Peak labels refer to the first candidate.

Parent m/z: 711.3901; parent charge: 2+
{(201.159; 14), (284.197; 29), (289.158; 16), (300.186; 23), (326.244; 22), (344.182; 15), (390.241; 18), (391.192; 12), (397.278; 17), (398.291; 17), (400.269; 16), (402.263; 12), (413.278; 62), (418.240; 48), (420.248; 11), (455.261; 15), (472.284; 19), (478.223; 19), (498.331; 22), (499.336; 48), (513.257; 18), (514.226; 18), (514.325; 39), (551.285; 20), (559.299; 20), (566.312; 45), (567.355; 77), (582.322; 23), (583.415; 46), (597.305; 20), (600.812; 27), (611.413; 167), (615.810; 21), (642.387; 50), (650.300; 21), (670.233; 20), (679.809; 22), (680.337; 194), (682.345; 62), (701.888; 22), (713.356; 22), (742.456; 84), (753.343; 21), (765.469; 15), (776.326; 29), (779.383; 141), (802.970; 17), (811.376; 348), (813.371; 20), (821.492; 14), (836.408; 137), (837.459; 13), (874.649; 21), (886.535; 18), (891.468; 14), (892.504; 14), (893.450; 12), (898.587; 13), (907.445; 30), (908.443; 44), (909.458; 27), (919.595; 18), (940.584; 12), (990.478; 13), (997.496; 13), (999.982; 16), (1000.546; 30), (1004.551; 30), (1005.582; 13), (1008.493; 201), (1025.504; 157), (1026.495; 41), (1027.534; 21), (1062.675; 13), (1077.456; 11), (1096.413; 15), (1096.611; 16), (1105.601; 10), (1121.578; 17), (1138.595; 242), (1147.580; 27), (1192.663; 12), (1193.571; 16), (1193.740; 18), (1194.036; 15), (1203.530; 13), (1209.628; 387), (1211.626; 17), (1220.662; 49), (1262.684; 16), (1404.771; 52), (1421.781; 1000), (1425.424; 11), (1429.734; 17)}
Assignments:
418.240 → y(4)
680.337 → y(6)
811.376 → y(7)
1025.504 → y(8)
513.257 → y(8)(2+)
1138.595 → y(9)
1209.628 → y(10)
284.197 → b(3)
397.278 → b(4)
611.413 → b(5)
742.456 → b(6)
1004.551 → b(8)
1105.601 → b(9)
1008.493 → y(8)-NH3
1121.578 → y(9)-NH3
583.415 → a(5)
1421.781 → parent
Call: VIALK[hydroxyisobutyryl]MDFTAAR - 0.90
Elemental formula: C64H108N16O18S
Precursor error: -6.4 ppm
Explained intensity: 60%
Bond coverage: 7 of 11
Source protein: DnaJ homolog subfamily C member 3 (Dnajc3, Q91YW3)
Species: Mus musculus
Order not shown by the fragments: V1-I2, D7-F8, A10-R12

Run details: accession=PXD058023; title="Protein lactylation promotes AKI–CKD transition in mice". The specimen is from Mus musculus. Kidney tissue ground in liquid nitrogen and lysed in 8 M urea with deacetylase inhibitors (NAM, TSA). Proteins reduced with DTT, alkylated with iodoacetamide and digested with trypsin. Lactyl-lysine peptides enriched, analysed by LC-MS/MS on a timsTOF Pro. The sample: material: kidney. Digestion enzyme: trypsin. These spectra were measured on timsTOF Pro. The peak lists were processed by MaxQuant, which moves fragments of known charge to their 1+ m/z.